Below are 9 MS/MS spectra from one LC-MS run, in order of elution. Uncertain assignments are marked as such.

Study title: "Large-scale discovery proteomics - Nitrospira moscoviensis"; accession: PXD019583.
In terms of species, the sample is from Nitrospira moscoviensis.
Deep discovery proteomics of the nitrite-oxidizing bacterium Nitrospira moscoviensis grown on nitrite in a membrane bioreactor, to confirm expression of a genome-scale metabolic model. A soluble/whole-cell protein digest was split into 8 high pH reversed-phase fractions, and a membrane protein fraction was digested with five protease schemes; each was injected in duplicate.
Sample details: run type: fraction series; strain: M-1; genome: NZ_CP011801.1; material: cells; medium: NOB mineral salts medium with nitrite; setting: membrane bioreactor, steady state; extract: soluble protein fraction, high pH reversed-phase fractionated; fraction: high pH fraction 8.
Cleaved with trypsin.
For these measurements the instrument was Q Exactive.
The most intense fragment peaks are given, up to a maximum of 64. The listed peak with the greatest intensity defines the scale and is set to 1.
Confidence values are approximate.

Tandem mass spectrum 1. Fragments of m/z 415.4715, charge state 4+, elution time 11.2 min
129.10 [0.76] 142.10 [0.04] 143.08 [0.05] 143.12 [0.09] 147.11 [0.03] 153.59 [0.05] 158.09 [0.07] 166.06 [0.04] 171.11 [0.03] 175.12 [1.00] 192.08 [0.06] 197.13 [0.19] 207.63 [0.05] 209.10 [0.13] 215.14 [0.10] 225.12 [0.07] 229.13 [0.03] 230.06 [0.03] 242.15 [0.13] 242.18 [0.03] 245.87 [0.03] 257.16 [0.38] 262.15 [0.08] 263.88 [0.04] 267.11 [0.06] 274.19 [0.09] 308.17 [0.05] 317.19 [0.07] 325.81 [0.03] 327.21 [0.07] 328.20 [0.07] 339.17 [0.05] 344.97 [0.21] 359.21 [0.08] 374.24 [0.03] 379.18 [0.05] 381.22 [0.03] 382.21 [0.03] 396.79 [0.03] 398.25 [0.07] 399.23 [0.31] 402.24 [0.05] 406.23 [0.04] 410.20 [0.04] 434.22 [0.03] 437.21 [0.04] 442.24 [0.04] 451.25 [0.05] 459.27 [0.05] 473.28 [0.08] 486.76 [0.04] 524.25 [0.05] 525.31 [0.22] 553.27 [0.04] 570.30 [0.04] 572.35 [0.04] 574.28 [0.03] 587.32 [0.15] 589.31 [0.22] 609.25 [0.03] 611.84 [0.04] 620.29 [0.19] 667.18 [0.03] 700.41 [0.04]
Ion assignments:
a2	143.12
y1-NH3	158.09
b2	171.11
y1	175.12
y4++	207.63
y6+++	215.14
y2-NH3	229.13
b3	308.17
y3	317.19
b4	437.21
y9-H2O++	442.24
y9++	451.25
y10++	486.76
y5-NH3	525.31
b5	574.28
y12++	611.84
y7	700.41
First choice: GLHEHLASNGTKPAAR (99%)

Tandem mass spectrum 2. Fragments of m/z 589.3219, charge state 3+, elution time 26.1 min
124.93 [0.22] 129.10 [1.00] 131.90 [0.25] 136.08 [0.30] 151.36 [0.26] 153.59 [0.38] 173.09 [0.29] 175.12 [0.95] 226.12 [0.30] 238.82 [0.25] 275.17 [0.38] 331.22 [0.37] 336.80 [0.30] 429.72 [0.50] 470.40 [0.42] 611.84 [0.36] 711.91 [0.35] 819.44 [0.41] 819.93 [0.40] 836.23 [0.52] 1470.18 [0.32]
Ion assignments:
b3++	173.09
y1	175.12
b2-H2O	226.12
y2	331.22
y7++	429.72
y14++	819.44
First choice: KDTTVIIHPLSDDRR (90%)

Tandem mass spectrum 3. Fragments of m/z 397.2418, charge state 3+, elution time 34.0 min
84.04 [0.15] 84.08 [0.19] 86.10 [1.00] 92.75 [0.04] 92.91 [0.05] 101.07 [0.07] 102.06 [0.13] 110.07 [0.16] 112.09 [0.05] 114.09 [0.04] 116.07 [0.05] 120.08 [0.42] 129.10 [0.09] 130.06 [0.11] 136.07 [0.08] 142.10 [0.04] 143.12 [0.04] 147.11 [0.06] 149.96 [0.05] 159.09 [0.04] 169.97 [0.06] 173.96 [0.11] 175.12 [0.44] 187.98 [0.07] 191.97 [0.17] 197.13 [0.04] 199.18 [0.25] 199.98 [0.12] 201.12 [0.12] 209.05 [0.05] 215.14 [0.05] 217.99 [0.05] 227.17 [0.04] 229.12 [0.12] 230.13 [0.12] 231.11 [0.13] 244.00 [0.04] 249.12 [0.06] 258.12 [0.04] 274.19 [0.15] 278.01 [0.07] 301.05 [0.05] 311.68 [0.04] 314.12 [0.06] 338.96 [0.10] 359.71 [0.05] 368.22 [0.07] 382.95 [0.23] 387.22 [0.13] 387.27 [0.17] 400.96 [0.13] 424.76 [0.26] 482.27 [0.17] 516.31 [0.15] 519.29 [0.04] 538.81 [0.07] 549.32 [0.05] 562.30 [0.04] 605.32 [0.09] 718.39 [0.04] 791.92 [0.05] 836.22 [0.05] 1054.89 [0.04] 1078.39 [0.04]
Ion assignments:
immonium L/I	86.10
immonium H	110.07
immonium R-NH3	112.09
y1	175.12
a2	199.18
b2	227.17
y5++	311.68
y6-NH3++	359.71
y6++	368.22
y7++	424.76
y8++	482.27
y9++	538.81
y5-NH3	605.32
y6-NH3	718.39
First choice: LIDLLGPHRR (99%)

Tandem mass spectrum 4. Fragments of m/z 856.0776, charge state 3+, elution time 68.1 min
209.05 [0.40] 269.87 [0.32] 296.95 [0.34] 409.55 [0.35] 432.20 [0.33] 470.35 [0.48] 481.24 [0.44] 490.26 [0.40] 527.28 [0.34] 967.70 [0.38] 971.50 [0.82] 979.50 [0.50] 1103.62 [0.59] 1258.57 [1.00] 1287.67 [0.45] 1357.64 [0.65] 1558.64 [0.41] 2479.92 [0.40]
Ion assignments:
b8-NH3++	432.20
b9-H2O++	481.24
b9++	490.26
y8	971.50
b9	979.50
y11	1258.57
y12	1357.64
First choice: QLTTAHNNVMVVGDDSQSIYAFR (60%)

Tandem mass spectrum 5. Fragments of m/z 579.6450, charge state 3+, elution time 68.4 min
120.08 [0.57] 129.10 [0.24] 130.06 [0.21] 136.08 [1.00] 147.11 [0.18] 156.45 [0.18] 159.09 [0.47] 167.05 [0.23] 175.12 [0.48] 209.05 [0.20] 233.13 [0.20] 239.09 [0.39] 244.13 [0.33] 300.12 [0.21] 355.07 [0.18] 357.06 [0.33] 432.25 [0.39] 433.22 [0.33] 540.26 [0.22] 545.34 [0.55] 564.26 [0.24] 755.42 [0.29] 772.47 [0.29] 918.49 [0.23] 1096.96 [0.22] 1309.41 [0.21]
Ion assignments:
immonium Y	136.08
immonium W	159.09
y1	175.12
y4	432.25
b8++	540.26
y5	545.34
y7	772.47
First choice: IYHWIDHNILSLGR (90%)

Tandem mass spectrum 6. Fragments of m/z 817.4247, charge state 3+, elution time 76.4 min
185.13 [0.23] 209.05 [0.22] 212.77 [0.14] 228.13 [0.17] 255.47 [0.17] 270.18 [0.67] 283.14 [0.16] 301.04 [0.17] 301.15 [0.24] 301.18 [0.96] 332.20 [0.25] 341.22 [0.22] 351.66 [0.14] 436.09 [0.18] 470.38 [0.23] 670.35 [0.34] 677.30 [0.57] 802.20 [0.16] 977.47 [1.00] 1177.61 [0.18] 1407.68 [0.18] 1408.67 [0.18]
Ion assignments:
internal LA	185.13
b3	270.18
internal QPG	283.14
y3	301.18
internal LAF	332.20
b4	341.22
internal PHQDAQ	677.30
y9	977.47
y11	1177.61
y13	1407.68
First choice: GVLAFLAATQATETVPHQDAQPGK (90%)

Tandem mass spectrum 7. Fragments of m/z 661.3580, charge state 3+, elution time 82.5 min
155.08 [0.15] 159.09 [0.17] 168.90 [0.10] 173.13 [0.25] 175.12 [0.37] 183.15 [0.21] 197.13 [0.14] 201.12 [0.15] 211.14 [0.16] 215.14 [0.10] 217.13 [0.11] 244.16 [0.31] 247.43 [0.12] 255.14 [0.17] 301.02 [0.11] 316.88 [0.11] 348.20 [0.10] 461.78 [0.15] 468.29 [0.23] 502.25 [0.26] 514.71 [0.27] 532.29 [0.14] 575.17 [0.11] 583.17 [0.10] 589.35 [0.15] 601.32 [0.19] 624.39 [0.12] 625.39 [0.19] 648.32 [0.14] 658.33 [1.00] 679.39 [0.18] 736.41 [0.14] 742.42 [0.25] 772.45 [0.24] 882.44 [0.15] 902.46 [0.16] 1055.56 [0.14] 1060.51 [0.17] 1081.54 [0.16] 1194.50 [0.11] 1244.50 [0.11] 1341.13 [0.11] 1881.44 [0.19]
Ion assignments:
y2	244.16
y6-NH3++	348.20
y8++	461.78
b4	502.25
b5	601.32
b6	658.33
internal PLAHLF	679.39
b8	902.46
b10	1060.51
First choice: RDVMVGPFTGPLAHLFPK (90%)

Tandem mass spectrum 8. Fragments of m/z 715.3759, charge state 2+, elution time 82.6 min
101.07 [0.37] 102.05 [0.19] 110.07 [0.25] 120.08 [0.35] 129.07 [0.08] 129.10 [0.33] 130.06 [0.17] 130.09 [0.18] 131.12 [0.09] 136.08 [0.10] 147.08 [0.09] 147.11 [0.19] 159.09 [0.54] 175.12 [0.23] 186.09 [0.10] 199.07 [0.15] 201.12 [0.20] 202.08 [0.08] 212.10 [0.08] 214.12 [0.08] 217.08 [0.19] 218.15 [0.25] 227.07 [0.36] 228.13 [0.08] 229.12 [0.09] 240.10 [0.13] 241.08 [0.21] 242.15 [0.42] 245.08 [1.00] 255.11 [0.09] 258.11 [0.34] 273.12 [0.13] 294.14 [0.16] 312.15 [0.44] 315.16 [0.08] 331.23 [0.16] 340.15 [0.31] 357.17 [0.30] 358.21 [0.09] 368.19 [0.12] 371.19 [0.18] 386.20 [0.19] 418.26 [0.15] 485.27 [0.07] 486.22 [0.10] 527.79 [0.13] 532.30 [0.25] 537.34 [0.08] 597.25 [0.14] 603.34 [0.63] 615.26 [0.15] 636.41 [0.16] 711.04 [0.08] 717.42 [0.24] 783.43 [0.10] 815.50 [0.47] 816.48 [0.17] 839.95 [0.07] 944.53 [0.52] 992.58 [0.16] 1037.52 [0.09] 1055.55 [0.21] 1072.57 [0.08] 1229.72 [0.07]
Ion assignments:
immonium Q	101.07
a1	102.05
y1-H2O	129.10
y1-NH3	130.09
y1	147.11
internal AN	186.09
y2-NH3	201.12
internal NS	202.08
a2	217.08
y2	218.15
b2-H2O	227.07
internal DI	229.12
internal QE-H2O	240.10
internal IQ	242.15
b2	245.08
internal ANS-H2O	255.11
internal QE	258.11
internal ANS	273.12
internal NSL	315.16
y3	331.23
b3-H2O	340.15
internal DIQ	357.17
internal IQE	371.19
internal IANS	386.20
y4	418.26
b4	486.22
y10-H2O++	527.79
y5	532.30
b5-H2O	597.25
y6	603.34
b5	615.26
y8	815.50
y9	944.53
First choice: EDIQEVIANSLAK (99%)

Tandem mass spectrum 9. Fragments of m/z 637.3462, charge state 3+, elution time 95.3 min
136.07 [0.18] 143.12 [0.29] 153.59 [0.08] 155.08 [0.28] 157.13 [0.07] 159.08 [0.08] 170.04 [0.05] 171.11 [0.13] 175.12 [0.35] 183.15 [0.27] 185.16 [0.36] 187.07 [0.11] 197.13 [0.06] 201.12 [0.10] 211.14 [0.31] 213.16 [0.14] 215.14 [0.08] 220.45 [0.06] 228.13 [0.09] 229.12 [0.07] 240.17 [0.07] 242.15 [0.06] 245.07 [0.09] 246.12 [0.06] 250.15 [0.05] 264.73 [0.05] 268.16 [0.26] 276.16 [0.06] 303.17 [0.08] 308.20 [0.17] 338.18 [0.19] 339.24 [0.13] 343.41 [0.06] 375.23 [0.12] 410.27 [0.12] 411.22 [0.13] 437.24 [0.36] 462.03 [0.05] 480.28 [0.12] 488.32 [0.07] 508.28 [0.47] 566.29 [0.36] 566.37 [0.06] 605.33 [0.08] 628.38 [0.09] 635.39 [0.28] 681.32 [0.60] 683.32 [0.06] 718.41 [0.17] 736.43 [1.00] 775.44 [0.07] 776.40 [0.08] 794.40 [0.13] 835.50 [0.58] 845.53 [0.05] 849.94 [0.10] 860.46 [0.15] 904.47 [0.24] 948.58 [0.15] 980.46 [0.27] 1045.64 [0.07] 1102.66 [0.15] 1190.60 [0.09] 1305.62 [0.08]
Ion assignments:
immonium Y	136.07
y1	175.12
a2	185.16
b2	213.16
internal PLG	268.16
internal PPL	308.20
y2	338.18
internal PLEA	411.22
internal PPLE	437.24
internal PPLEA	508.28
y4	566.29
internal PPLEAP	605.33
y5	681.32
y6	794.40
y8	980.46
y10	1190.60
First choice: LVPPLEAPLGELDEVYR (99%)
Likely co-fragmented peptide: GLGPLVTFLVTR [z=2] - b2 171.11, b3 228.13, y2 276.16, y3 375.23, y4 488.32, y5 635.39, y6 736.43, y7 835.50, y8 948.58, y9 1045.64, y10 1102.66